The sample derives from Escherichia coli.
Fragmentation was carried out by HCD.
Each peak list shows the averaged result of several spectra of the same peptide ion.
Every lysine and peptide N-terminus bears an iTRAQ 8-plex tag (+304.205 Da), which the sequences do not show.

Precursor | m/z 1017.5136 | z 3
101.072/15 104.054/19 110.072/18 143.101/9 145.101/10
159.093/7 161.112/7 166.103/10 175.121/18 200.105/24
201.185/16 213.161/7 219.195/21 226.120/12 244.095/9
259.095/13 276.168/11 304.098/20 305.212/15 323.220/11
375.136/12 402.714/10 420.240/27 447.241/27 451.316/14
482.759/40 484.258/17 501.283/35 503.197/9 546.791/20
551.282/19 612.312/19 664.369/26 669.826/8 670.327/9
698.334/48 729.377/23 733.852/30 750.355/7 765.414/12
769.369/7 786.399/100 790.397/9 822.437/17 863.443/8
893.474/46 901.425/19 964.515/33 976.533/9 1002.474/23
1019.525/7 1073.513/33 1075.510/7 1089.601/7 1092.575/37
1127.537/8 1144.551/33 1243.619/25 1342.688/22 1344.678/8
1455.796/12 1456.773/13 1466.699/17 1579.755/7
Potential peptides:
1. N[+0.9840]MITGAAQM[+15.9949]DGAILVVAATDGPMPQTR | 99%
PTMs: deamidation on N1 and oxidation on M9
Matched intensity: 57%
Order not fixed by the main ion series: M9-L14, P22-M23, P24-Q25
Annotation: 101.072 immonium Q | 104.054 immonium M | 175.121 y1 | 200.105 int(AQ) | 213.161 int(LV) | 226.120 int(PQ) | 244.095 int(DGA) | 276.168 y2 | 305.212 whole tag | 420.240 b1 | 484.258 y4-NH3 | 501.283 y4 | 551.282 b2 | 664.369 b3 | 729.377 y6 | 765.414 b4 | 769.369 y7-NH3 | 786.399 y7 | 822.437 b5 | 893.474 b6 | 901.425 y8 | 964.515 b7 | 1002.474 y9 | 1073.513 y10 | 1092.575 b8 | 1144.551 y11 | 1243.619 y12 | 1342.688 y13